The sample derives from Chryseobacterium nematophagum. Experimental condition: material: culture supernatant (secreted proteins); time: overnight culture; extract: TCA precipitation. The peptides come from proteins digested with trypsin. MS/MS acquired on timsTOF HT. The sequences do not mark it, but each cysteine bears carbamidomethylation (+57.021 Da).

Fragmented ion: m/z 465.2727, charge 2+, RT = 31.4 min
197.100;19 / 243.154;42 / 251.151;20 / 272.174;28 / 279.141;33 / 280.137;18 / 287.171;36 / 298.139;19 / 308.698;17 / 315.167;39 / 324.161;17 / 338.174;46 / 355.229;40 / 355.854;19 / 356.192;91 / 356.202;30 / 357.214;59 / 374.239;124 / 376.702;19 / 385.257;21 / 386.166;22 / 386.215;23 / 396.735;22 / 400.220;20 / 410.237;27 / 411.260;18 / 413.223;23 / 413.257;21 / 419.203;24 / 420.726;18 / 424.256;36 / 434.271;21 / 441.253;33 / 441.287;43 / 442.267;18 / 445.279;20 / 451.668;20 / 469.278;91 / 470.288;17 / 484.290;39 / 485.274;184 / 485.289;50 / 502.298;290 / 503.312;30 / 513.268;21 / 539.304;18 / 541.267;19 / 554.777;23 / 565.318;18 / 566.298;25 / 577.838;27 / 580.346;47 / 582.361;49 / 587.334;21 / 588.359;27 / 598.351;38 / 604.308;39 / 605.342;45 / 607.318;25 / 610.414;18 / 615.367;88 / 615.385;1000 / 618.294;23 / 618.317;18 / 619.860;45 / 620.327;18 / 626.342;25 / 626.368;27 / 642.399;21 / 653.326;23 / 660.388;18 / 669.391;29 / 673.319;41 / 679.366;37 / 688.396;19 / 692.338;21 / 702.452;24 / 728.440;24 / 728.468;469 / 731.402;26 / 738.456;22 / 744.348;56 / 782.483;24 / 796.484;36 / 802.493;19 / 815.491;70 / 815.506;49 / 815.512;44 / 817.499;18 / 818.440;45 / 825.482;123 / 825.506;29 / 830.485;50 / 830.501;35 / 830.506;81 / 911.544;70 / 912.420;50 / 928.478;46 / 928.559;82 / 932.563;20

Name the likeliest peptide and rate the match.
NSILQNIK 0.99

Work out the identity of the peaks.
287.171 (a3), 298.139 (b3-17), 315.167 (b3), 356.192 (internal-LQN), 357.214 (y3-17), 374.239 (y3), 410.237 (b4-18), 442.267 (internal-SILQ), 469.278 (internal-ILQN), 484.290 (y4-18), 485.274 (y4-17), 502.298 (y4), 598.351 (y5-17), 615.385 (y5), 653.326 (b6-17), 728.468 (y6), 815.506 (y7)

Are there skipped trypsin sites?
Zero.

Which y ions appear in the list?
y3, y4, y5, y6 and y7.

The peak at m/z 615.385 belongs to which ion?
m/z 615.385 is due to y5, that is, the last 5 residues (LQNIK), charge 1+.